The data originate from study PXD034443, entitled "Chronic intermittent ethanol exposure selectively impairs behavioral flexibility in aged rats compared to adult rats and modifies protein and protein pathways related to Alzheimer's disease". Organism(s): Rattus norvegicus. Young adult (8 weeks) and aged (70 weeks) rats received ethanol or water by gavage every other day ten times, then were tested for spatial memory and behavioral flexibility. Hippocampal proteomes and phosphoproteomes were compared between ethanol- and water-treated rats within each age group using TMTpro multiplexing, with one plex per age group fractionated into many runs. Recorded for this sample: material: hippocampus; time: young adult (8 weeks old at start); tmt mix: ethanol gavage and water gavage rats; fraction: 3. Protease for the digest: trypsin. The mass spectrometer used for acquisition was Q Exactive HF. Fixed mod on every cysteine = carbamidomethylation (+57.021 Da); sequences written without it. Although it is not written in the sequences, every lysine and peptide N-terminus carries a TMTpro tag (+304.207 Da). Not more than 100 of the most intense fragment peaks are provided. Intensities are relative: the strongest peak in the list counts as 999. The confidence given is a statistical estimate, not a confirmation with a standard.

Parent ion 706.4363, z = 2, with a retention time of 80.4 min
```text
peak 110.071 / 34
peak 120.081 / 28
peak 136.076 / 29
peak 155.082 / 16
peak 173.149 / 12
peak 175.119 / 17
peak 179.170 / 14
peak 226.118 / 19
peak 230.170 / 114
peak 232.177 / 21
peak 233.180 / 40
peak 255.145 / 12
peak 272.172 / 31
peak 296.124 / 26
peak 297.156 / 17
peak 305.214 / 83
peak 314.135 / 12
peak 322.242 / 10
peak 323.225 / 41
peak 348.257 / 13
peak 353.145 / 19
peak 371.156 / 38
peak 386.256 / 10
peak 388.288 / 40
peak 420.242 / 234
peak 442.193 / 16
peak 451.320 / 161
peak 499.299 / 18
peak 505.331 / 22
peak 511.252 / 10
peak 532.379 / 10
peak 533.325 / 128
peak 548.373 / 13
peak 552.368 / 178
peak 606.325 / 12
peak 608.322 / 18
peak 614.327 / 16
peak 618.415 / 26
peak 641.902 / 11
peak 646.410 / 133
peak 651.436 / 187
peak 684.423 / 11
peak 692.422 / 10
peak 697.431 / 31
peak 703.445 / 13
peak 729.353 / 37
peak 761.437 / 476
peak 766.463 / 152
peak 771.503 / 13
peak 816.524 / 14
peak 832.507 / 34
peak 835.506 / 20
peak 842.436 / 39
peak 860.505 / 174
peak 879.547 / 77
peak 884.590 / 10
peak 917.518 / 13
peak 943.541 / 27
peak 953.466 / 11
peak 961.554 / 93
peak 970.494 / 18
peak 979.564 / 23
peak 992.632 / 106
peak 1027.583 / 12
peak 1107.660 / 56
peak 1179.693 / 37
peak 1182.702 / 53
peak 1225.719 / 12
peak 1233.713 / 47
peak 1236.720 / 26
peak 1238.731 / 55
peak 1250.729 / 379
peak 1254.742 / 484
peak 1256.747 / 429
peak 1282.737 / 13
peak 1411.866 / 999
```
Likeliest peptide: DLLDVTK [99%]
Intensity explained: 56%
Backbone bonds with an ion: 6 of 6
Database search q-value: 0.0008
Neutral mass: 1410.858 Da
Stretches of unproven order: none
Assignments:
* 305.214 = intact tag
* 420.242 = b1
* 451.320 = y1
* 505.331 = a2
* 533.325 = b2
* 552.368 = y2
* 618.415 = a3
* 646.410 = b3
* 651.436 = y3
* 697.431 = parent-H2O^2
* 761.437 = b4
* 766.463 = y4
* 832.507 = a5
* 860.505 = b5
* 879.547 = y5
* 943.541 = b6-H2O
* 961.554 = b6
* 992.632 = y6
* 1411.866 = parent